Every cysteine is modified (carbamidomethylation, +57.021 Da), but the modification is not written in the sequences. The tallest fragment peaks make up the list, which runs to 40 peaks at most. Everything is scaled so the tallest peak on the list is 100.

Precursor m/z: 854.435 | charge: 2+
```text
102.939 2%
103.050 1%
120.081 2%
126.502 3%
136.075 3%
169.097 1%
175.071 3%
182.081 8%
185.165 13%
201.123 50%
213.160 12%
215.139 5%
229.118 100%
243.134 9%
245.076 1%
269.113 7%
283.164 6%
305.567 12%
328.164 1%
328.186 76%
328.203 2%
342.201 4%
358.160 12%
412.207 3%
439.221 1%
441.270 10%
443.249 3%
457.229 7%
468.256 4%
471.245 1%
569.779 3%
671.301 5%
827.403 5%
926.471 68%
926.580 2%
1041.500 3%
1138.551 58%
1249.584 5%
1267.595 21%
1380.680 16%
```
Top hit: DLVIEPDVRPAFSSY
Reliability: high, 99%
Modified residues: none; Formula: C78H118N18O25; Share of listed intensity explained: 89%; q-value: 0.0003; Neutral mass: 1706.855 Da; Peptide ends: one end was not made by the enzyme; Residues the ladder does not order: D1-L2, P10-S13
Peak assignments: 120.081 (Imm-F); 136.075 (Imm-Y); 169.097 (internal PA); 175.071 (internal SS); 182.081 (y1+); 185.165 (internal LV-CO); 201.123 (a2+); 213.160 (internal LV); 215.139 (internal IE-CO); 229.118 (b2+); 243.134 (internal IE); 269.113 (y2+); 328.186 (b3+); 342.201 (internal VIE); 441.270 (b4+); 468.256 (internal PDVR); 569.779 (y10++); 671.301 (y6+); 827.403 (y7+); 926.471 (y8+); 1041.500 (y9+); 1138.551 (y10+); 1249.584 (y11-H2O+); 1267.595 (y11+); 1380.680 (y12+)

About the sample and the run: Taxon: Mus musculus. Sample details: treatment: pulsed SILAC heavy lysine diet. Proteins were cut into peptides with trypsin. Acquired with HCD fragmentation.